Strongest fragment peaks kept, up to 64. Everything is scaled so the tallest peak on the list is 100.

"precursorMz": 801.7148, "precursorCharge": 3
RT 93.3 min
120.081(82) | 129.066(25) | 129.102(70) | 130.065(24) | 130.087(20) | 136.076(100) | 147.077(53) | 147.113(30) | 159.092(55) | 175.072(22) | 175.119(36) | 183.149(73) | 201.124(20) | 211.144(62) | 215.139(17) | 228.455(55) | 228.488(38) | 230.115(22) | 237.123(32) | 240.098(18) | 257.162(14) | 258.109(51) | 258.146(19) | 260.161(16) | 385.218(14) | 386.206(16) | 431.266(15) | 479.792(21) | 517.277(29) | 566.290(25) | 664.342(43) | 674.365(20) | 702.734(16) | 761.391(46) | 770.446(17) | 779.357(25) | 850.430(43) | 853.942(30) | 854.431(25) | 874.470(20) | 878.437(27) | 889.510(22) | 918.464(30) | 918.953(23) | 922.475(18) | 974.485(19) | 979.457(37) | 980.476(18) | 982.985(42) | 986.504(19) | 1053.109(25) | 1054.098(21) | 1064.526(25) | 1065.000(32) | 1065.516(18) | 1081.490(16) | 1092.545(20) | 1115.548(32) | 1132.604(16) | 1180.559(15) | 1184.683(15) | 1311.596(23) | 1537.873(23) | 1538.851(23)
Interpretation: SSTYEELDRVMIEWFNQQK
Match confidence: 99%
Mods: none | Backbone bonds with an ion: 14 of 18 | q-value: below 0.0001 | Source protein: Tigger transposable element-derived protein 2 (TIGD2, Q4W5G0) | Position in protein: 73-91 | Organism: Homo sapiens | Order taken from the database: L7-R9, N16-Q17
Peaks accounted for: 120.081 immonium F, 129.102 y1-H2O, 130.087 y1-NH3, 136.076 immonium Y, 147.077 a2, 147.113 y1, 159.092 immonium W, 175.072 b2, 257.162 y2-H2O, 258.109 b3-H2O, 258.146 y2-NH3, 385.218 y3-H2O, 386.206 y3-NH3, 517.277 y4, 664.342 y5, 850.430 y6, 853.942 y13^2, 918.464 y14^2, 974.485 y15-NH3^2, 979.457 y7, 982.985 y15^2, 1064.526 y16^2, 1065.000 b17^2, 1081.490 b9, 1092.545 y8, 1180.559 b10, 1311.596 b11

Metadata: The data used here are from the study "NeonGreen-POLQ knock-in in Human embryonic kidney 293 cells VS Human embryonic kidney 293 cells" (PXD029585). Derived from Homo sapiens. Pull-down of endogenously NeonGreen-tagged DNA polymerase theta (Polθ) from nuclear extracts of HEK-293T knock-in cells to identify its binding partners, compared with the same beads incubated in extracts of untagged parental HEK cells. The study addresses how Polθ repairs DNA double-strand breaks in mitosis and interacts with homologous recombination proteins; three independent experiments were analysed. Recorded for this sample: strain: HEK-293T; material: nuclear extract; extract: mNeonGreen-Trap immunoprecipitation. For digestion, trypsin was used. Fragmentation was carried out by HCD, with Orbitrap Exploris 480 as the instrument.